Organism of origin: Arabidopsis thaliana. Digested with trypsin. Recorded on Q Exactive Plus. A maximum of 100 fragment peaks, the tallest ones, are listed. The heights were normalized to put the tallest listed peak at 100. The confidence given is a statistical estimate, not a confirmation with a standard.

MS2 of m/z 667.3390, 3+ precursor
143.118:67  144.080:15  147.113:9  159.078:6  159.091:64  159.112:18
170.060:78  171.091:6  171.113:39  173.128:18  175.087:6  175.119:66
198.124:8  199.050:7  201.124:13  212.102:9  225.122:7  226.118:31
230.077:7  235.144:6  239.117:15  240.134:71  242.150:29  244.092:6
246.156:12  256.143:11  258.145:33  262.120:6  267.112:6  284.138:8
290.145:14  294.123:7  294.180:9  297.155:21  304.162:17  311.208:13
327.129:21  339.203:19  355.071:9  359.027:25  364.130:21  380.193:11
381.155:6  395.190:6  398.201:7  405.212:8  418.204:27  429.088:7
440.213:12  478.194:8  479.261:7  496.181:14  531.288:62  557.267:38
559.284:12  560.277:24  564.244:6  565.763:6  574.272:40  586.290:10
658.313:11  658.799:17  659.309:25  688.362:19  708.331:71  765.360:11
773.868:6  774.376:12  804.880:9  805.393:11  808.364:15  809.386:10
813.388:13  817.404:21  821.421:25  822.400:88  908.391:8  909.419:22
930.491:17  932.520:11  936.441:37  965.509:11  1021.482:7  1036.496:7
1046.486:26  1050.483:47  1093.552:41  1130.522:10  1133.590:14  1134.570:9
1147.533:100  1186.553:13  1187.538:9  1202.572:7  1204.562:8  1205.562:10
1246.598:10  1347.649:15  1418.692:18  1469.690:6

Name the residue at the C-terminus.
It is arginine (R).

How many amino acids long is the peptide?
A total of 18 residues.

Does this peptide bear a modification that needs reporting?
None.

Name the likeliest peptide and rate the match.
GISVPQATVTHTGFQWDR (near certain)

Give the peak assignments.
1147.53 → y9
822.40 → y14 2+
240.13 → b3-H2O
143.12 → a2
175.12 → y1
159.09 → imm W
574.27 → y9 2+
171.11 → b2
258.15 → b3
1046.49 → y8
909.42 → y7
297.16 → int PQA
339.20 → b4-H2O
1418.69 → y12
808.36 → y6
1347.65 → y11
290.15 → y2
813.39 → y14-H2O 2+
765.36 → y13-NH3 2+
1246.60 → y10
1130.52 → y9-NH3
398.20 → int PQAT
773.87 → y13 2+
565.76 → y9-NH3 2+
Probably mixed in: LQYLEGVIDER (2+), giving b2 242.15, y2 304.16, b3 405.21, y6 688.36, y7 817.40, y8 930.49, y9 1093.55